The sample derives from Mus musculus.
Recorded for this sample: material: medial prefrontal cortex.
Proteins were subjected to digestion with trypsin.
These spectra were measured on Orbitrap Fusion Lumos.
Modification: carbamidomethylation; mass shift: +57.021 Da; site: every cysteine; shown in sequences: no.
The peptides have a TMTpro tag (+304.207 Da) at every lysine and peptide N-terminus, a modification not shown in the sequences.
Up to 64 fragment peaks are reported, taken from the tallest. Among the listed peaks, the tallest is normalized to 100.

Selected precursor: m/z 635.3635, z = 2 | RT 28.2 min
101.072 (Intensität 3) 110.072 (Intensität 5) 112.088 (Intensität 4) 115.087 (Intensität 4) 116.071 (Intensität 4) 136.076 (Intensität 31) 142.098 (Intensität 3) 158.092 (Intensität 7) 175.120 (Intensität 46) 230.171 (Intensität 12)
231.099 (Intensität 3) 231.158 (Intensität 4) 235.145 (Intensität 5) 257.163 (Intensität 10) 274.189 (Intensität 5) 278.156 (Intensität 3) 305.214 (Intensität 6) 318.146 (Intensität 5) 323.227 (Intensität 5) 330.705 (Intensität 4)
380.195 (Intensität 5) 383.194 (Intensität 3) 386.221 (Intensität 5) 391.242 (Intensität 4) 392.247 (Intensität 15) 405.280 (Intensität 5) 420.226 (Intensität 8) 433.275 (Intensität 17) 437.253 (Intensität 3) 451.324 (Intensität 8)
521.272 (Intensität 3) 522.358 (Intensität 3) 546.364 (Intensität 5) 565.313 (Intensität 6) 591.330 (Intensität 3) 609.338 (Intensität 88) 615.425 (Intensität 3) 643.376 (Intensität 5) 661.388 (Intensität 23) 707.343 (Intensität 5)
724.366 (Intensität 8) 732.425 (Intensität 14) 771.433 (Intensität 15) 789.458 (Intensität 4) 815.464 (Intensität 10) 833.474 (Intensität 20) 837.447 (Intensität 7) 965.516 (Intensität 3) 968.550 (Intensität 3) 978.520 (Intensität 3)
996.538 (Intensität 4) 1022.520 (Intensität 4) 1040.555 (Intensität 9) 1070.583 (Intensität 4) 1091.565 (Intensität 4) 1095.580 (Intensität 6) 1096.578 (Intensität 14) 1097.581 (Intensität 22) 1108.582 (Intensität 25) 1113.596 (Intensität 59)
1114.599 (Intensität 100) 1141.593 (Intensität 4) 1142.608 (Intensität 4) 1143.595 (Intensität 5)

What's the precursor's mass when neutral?
The calculation (m/z − 1.00728) × 2 returns 1268.712 Da.

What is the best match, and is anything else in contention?
QIDATYVR, very strong

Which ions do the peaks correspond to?
imm. Q (101.072), imm. R-NH3 (112.088), imm. Y (136.076), y1-NH3 (158.092), y1 (175.120), y2-NH3 (257.163), y2 (274.189), intact tag (305.214), a1 (405.280), y3-NH3 (420.226), b1 (433.275), y3 (437.253), y4-NH3 (521.272), b2 (546.364), y5-H2O (591.330), y5 (609.338), b3-H2O (643.376), b3 (661.388), y6-NH3 (707.343), y6 (724.366), b4 (732.425), b5-H2O (815.464), b5 (833.474), y7 (837.447), b6-H2O (978.520), b6 (996.538)

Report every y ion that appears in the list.
y1, y2, y3, y5, y6 and y7.